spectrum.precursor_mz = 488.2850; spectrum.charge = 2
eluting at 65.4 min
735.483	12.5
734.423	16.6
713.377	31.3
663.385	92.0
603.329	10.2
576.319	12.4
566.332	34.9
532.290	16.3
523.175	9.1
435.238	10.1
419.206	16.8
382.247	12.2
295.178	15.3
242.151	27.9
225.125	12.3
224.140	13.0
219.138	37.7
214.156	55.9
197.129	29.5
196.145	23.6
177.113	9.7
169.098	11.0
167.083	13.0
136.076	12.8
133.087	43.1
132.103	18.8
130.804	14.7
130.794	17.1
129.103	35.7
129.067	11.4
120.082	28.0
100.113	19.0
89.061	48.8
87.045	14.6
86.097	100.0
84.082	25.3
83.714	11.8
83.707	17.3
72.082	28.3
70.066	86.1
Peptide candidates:
- QIAPPSHLI - 99%
Modifications: none | Chemical formula: C45H74N12O12 | Precursor error: +0.5 ppm | Intensity explained: 55% | Bonds covered: 5 of 8 | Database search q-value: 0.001 | Residues whose order the peaks leave open: Q1-I2, P5-S6, H7-L8
Fragment ions:
mz,ion
86.097,imm L/I
663.385,y6
70.066,imm P
214.156,a2
566.332,y5
713.377,b7-H2O
242.151,b2
132.103,y1
419.206,internal PPSH
734.423,y7
532.290,internal PPSHL
295.178,b3-H2O
224.140,b2-H2O
576.319,b6-H2O
225.125,b2-NH3
382.247,y3
169.098,internal AP
435.238,internal PSHL

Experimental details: Material from Homo sapiens was analysed. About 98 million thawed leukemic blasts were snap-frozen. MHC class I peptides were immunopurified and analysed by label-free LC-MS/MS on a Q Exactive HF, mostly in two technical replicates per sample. Recorded for this sample: material: leukemic blasts; clinical group: acute myeloid leukemia; extract: MHC class I peptides. The samples were not digested with a protease. The instrument used was Q Exactive HF.